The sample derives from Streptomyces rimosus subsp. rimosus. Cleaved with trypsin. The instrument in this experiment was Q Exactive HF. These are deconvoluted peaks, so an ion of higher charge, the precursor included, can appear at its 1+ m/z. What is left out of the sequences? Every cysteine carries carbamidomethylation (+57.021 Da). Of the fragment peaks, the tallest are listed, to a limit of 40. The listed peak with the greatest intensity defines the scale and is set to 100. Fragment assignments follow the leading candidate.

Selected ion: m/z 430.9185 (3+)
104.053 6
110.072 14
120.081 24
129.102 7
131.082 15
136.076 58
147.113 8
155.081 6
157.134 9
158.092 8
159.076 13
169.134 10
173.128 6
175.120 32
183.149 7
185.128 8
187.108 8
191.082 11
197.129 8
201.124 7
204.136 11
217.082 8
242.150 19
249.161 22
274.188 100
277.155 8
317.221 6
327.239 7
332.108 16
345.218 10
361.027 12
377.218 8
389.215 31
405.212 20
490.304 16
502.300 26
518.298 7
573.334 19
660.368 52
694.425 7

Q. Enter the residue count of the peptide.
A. Number of residues: 12.

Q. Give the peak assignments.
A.
m/z 175.120: y1
m/z 274.188: y2
m/z 389.215: y3
m/z 502.300: y4
m/z 573.334: y5
m/z 660.368: y6
m/z 277.155: b2
m/z 405.212: b4
m/z 518.298: b5
m/z 158.092: y1-NH3
m/z 249.161: a2
m/z 377.218: a4
m/z 490.304: a5
m/z 131.082: int SA-CO
m/z 157.134: int LA-CO
m/z 159.076: int SA
m/z 173.128: int IS-CO
m/z 185.128: int LA
m/z 201.124: int IS
m/z 242.150: int LAG
m/z 136.076: imm Y

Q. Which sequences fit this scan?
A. YLAGLISALDVR
Match probability: 99%

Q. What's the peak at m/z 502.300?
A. The identity of the m/z 502.300 peak is y4: the last 4 residues (LDVR), charge 1+.

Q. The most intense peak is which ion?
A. m/z 274.188 is y2: the last 2 residues (VR), charge 1+.

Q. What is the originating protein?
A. Pentachlorophenol 4-monooxygenase (pcpB4, A0ABY3YST9), residues 378 to 389.

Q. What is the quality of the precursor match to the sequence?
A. Compared with the calculated m/z (430.9187), the error amounts to -0.5 ppm.